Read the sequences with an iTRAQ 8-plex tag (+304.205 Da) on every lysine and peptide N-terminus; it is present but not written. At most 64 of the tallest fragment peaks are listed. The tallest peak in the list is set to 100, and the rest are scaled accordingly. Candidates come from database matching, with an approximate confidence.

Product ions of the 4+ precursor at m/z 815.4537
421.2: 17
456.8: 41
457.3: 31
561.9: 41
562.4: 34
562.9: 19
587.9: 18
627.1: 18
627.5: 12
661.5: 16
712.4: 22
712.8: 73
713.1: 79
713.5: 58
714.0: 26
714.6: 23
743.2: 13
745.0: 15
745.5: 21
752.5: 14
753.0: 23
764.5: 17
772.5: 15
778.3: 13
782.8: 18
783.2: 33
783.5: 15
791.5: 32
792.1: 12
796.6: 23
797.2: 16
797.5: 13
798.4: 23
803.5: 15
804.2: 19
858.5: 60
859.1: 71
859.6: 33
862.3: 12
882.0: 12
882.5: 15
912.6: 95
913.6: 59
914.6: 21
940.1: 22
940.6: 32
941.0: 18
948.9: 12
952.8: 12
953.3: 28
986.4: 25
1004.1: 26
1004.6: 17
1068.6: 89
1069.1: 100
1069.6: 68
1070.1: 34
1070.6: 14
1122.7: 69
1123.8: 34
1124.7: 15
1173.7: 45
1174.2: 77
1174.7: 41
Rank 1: KLAQQYYLVYQEPIPTAQLVQR via the M+1 peak
Confidence: 40%
Also possible: KLAQQYYLVYQ[Deamidated]EPIPTAQLVQR (20%); KLAQ[Deamidated]QYYLVYQEPIPTAQLVQR (10%); KLAQQ[Deamidated]YYLVYQEPIPTAQLVQR (10%)
Protein: Proteasome subunit alpha type-2 (Psma2, P17220) | Location: 92-113 | Species: Rattus norvegicus
Explained peaks, assuming the first: 912.6: y_8, 456.8: y_8++, 1122.7: y_10, 561.9: y_10++, 752.5: b_7++, 858.5: b_9++, 940.1: b_10++, 1004.1: b_11++, 1068.6: b_12++, 1173.7: b_14++, 798.4: y_7-NH3, 913.6: y_8 iso1, 1123.8: y_10 iso1

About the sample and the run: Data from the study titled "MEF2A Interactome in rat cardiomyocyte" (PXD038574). The sample was obtained from Rattus norvegicus. Sample details: strain: Sprague Dawley; material: primary neonatal cardiomyocytes; treatment: anti-Flag immunoprecipitation; medium: DMEM/F12 with 10% fetal bovine serum; mixed conditions: 3 Flag-MEF2A transfected and 3 non-transfected control IPs. Enzyme used for proteolysis: trypsin. Instrument used: Orbitrap Fusion. Fragmentation used: CID. The fragment scans are low resolution (about ±0.5 m/z).